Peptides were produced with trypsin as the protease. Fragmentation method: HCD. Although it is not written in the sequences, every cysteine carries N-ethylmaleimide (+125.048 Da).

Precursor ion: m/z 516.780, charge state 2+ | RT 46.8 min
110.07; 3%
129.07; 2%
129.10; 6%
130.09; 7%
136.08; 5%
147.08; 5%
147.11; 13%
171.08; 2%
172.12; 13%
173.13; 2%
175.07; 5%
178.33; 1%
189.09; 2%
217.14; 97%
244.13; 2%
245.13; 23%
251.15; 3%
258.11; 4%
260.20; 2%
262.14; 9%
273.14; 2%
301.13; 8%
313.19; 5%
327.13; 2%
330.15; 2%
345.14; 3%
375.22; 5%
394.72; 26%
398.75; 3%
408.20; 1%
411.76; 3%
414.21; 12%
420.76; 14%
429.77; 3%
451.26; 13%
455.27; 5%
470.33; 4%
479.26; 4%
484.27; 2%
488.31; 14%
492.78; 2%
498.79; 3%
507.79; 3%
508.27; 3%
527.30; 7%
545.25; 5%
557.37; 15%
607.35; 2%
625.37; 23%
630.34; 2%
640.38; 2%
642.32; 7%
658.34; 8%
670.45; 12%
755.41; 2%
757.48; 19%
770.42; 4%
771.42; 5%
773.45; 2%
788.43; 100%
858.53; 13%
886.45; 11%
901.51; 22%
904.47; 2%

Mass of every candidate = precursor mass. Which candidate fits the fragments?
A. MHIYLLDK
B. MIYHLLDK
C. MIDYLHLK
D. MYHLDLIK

Option B: MIYHLLDK. b and y ions matched in the spectrum: 11 for A, 16 for B, 8 for C and 8 for D.

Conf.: confident, 99%
Peak identities: y1+ (147.11), y2+ (262.14), y3+ (375.22), y4+ (488.31), y5+ (625.37), y5++ (313.19), y6+ (788.43), y6++ (394.72), y7+ (901.51), y7++ (451.26), b2+ (245.13), b3+ (408.20), b4+ (545.25), b5+ (658.34), b6+ (771.42), b7+ (886.45), y1-H2O+ (129.10), y1-NH3+ (130.09), y2-H2O+ (244.13), y5-H2O+ (607.35), y6-H2O+ (770.42), a2+ (217.14), a5+ (630.34), precursor-NH3++ (508.27), internal HL (251.15), internal YH-CO (273.14), internal YH (301.13), internal IYH (414.21), internal HLLD (479.26), internal IYHL (527.30), Imm-H (110.07), Imm-Y (136.08)